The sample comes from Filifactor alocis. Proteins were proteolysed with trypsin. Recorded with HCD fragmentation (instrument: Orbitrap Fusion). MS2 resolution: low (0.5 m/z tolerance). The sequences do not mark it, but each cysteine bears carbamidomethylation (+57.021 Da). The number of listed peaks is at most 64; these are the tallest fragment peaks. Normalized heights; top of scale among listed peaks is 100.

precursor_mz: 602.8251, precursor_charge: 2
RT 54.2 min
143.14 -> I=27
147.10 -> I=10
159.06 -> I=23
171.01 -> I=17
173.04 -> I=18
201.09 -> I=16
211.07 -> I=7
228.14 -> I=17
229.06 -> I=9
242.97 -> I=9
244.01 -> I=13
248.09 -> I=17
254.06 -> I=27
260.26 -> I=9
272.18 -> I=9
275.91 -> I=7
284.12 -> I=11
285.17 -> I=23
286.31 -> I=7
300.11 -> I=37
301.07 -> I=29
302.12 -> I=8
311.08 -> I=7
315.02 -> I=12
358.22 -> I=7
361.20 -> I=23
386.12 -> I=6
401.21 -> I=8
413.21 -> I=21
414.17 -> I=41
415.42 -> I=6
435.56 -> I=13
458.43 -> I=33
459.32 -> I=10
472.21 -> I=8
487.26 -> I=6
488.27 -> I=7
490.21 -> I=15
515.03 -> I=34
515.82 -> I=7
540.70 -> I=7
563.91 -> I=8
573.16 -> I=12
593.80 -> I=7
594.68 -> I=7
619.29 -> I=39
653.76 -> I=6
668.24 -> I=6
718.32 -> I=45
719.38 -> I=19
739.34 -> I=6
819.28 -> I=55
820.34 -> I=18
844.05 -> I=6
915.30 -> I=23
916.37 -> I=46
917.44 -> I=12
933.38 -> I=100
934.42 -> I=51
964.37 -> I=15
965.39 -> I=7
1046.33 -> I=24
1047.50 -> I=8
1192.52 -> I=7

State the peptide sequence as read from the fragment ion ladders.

Precursor neutral mass is 1203.636 Da (m/z 602.8251, charge state 2+).

From the C-terminus, the y series, with water plus one proton (19.018) as its origin:
y1 147.10: +128.08 = K/Q
y2 248.09: +100.99 = T
y3 361.20: +113.11 = L/I
y4 490.21: +129.01 = E
y5 619.29: +129.08 = E
y6 718.32: +99.03 = V
y7 819.28: +100.96 = T
y8 933.38: +114.10 = N
From the last y ion to the whole peptide (MH+): 271.26 = possibly D + R (order not shown)

In the b series, reading runs from the N-terminus and begins at a proton (1.007):
b2 159.06: +158.05 = possibly A + S, or G + T (order not shown)
b3 272.18: +113.12 = L/I
b4 386.12: +113.94 = N
b5 487.26: +101.14 = T

Result: (158.05 Da)LNTVEELT(K/Q), incomplete where a mass is shown. Mass does not tell L from I, so L stands for either.

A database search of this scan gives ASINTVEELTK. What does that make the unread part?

158.05 = AS (calculated 158.069)
Peptide mass: 1203.635 Da (calculated).

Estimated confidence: secure
Fragment annotation: y1 at 147.10, b2 at 159.06, a3 at 244.01, y2 at 248.09, b3-H2O at 254.06, b3 at 272.18, a4 at 358.22, y3 at 361.20, b4 at 386.12, y7-H2O++ at 401.21, y4-H2O at 472.21, b5 at 487.26, y4 at 490.21, p-H2O++ at 593.80, y5 at 619.29, y6 at 718.32, y6 isotope at 719.38, y7 at 819.28, y7 isotope at 820.34, y8-NH3 at 916.37, y8-NH3 isotope at 917.44, y8 at 933.38, y8 isotope at 934.42